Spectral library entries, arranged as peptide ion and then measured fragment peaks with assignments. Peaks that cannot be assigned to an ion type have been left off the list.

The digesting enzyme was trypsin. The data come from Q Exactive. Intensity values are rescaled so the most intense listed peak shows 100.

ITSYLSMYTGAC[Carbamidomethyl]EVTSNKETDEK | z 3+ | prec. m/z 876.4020
104.052	16	immonium M
129.103	21	y1-H2O
130.086	4	y1-NH3
133.044	7	immonium C(cam)
136.076	100	immonium Y
147.113	15	y1
171.077	3	internal-TS-H2O
187.145	43	a2
189.089	5	internal-TS
191.085	13	internal-SM-CO
197.129	44	b2-H2O
201.123	5	internal-LS
215.139	28	b2
219.079	7	internal-SM
223.108	49	internal-SY-CO
251.103	40	internal-SY
258.147	28	y2-H2O
265.119	9	internal-YT
276.157	34	y2
284.161	49	b3-H2O
290.079	4	internal-C[Carbamidomethyl]E
302.172	4	b3
330.163	5	internal-EVT
334.140	23	internal-TSY-H2O
352.149	17	internal-TSY
364.187	11	internal-SYL
382.142	6	internal-SMY
391.184	8	y3
437.241	7	a4
451.217	5	internal-SYLS
465.233	9	b4
492.230	10	y4
621.272	11	y5
749.373	7	y6
863.404	6	y7
950.433	17	y8
1025.430	20	y18++
1051.499	38	y9
1150.547	6	y10
1279.597	8	y11
1567.685	32	y14
1668.729	22	y15
Match confidence: high

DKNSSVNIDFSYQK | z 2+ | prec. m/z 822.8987
120.081	18	immonium F
129.102	100	y1-H2O
130.086	18	y1-NH3
136.076	54	immonium Y
147.113	36	y1
226.119	31	b2-H2O
244.129	29	b2
251.104	16	internal-SY
257.161	14	y2-H2O
258.146	27	y2-NH3
275.172	13	y2
292.130	12	internal-YQ
330.182	38	a3
341.147	12	b3-NH3
358.173	20	b3
438.235	18	y3
445.207	9	b4
525.269	43	y4
672.335	37	y5
787.359	69	y6
882.437	15	y7-H2O
900.450	10	y7
1014.493	68	y8
1113.564	23	y9
1120.524	11	b10
1200.587	30	y10
1287.619	39	y11
1401.667	35	y12
Match confidence: high

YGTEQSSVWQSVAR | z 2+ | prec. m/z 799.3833
101.070	4	immonium Q
102.055	7	immonium E
112.087	3	immonium R-NH3
136.075	38	immonium Y
141.066	4	internal-GT-H2O
159.077	4	internal-GT
159.091	8	immonium W
175.119	16	y1
193.097	4	a2
198.087	3	internal-QS-H2O
203.102	5	internal-TE-CO
213.086	4	internal-TE-H2O
216.097	3	internal-QS
221.092	23	b2
229.130	2	y2-NH3
231.097	8	internal-TE
240.097	8	internal-EQ-H2O
246.156	9	y2
258.108	7	internal-EQ
304.129	13	b3-H2O
315.144	3	internal-WQ
322.140	12	b3
345.224	6	y3
432.256	17	y4
433.172	4	b4-H2O
542.300	4	y5-H2O
543.287	3	y5-NH3
560.315	17	y5
565.287	4	y10-H2O++
746.391	58	y6
845.465	24	y7
932.495	51	y8
1019.526	100	y9
1129.574	4	y10-H2O
1130.549	18	y10-NH3
1147.585	33	y10
1276.617	14	y11
Match confidence: high